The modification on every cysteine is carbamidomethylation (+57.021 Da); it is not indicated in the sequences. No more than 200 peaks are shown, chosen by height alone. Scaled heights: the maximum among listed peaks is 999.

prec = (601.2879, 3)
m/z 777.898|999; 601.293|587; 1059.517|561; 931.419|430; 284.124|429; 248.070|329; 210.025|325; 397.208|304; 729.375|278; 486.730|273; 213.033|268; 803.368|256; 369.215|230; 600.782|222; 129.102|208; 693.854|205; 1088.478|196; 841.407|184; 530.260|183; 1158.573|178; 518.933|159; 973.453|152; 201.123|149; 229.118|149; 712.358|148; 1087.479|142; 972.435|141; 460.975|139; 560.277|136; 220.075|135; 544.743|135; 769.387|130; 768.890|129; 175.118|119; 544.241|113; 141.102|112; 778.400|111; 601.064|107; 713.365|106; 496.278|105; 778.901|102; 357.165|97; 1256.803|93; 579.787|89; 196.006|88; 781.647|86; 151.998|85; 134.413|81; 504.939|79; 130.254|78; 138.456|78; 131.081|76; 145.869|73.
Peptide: SCPADLVKQNEANAER
Assignment confidence: 99%
Mods: only the fixed ones
Chemical formula: C72H120N24O28S
Theoretical neutral mass: 1800.8425 Da
Error: -0.3 ppm
Explained intensity: 55%
Bonds covered: 9 of 15
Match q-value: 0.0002
Precursor neutral mass: 1800.842 Da
Residues the ladder does not order: S1-C2, D5-L6, N10-E11, A12-E15
Explained peaks: 777.898 (y14 2+); 1059.517 (y9); 931.419 (y8); 284.124 (int PAD); 248.070 (b2); 397.208 (int PADL); 729.375 (y13 2+); 803.368 (y7); 693.854 (y12 2+); 530.260 (y9 2+); 1158.573 (y10); 518.933 (y14 3+); 201.123 (int DL-CO); 229.118 (int DL); 560.277 (y5); 220.075 (a2); 769.387 (y14-H2O 2+ isotope); 768.890 (y14-H2O 2+); 175.118 (y1); 778.400 (y14 2+ isotope); 496.278 (int PADLV); 778.901 (y14 2+ 2nd isotope); 579.787 (y10 2+)

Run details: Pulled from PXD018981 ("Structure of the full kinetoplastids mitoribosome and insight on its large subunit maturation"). Organisms in this study: Leishmania tarentolae and Trypanosoma cruzi cruzi. Digest: trypsin. The instrument in this experiment was Q Exactive.